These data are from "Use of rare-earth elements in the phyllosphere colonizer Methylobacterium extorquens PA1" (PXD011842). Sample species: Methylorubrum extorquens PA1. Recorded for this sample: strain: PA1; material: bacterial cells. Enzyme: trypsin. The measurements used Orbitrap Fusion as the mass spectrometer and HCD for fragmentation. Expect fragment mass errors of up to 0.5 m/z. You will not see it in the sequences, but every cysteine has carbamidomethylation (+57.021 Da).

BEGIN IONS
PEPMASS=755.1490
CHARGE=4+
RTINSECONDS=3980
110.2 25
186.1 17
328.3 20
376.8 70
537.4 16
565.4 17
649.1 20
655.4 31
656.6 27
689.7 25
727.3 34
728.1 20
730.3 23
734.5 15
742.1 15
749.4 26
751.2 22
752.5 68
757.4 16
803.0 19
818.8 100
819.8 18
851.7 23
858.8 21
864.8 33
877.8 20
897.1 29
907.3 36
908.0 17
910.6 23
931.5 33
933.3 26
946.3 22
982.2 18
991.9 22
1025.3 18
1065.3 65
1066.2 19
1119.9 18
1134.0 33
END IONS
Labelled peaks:
mz,ion
818.8,y23³⁺
376.8,y8²⁺
752.5,y8
1065.3,b19²⁺
907.3,y25³⁺
1134.0,b20²⁺
655.4,y7
749.4,b7
933.3,y18²⁺
110.2,immonium H
991.9,b18²⁺
328.3,y7²⁺
803.0,b15²⁺
565.4,b5
537.4,a5
757.4,y21³⁺
734.5,y8-H2O
Potential peptides:
1) INAEHPSTFRPSPGLITYFHPPGGLGVR	90%
Mods: none
Chemical formula: C139H209N39O37
Precursor mass error: -0.1 ppm
Cleavages seen: 9 of 27
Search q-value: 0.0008
Protein's organism: Methylorubrum extorquens